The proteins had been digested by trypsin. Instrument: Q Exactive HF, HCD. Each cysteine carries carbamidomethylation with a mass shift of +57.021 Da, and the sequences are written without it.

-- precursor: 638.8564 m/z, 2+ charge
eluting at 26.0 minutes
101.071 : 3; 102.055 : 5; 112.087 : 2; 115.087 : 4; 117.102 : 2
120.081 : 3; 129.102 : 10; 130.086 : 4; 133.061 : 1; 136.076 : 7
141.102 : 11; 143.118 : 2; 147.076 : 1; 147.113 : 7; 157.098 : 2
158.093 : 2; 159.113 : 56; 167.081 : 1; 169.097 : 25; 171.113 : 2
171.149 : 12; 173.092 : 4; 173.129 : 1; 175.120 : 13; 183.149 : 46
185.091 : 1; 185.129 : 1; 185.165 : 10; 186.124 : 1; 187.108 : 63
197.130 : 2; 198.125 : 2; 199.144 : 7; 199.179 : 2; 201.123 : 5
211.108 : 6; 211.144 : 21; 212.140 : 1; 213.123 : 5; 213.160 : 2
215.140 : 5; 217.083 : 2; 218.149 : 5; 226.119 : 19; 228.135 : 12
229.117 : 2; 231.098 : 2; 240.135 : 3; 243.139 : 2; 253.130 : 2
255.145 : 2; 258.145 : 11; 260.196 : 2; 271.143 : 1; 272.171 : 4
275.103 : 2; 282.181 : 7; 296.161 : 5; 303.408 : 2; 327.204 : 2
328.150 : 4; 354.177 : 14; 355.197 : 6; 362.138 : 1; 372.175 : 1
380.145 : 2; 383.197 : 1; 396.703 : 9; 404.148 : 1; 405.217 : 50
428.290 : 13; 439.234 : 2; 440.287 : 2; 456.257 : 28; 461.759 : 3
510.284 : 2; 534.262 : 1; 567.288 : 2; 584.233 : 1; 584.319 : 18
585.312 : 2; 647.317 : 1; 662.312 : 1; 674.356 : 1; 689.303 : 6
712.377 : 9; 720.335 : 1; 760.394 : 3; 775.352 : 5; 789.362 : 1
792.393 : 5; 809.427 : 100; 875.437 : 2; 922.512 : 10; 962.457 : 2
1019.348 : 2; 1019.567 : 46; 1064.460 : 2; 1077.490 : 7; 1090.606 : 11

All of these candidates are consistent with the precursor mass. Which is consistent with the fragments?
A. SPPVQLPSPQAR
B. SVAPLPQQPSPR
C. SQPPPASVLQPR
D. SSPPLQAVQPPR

Candidate B. b and y ions that find a matching peak: 2 for A, 15 for B, 2 for C and 2 for D.

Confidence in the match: 99%
Fragment assignments:
ion	m/z
y1	175.120
y2	272.171
y4	456.257
y5	584.319
y6	712.377
y7	809.427
y7++	405.217
y8	922.512
y8++	461.759
y9	1019.567
y9++	510.284
y10	1090.606
b2	187.108
b3	258.145
b4	355.197
y1-NH3	158.093
y2-NH3	255.145
y4-NH3	439.234
y5-NH3	567.288
y7-NH3	792.393
y7-NH3++	396.703
b2-H2O	169.097
b3-H2O	240.135
a2	159.113
a4	327.204
int(VA-CO)	143.118
int(PS-CO)	157.098
int(PS-H2O)	167.081
int(VA)	171.113
int(PL-CO)	183.149
int(PS)	185.091
int(PQ-CO)	198.125
int(PL)	211.144
int(PQ)	226.119
int(APL)	282.181
int(PQQ)	354.177
imm Q	101.071
imm R-NH3	112.087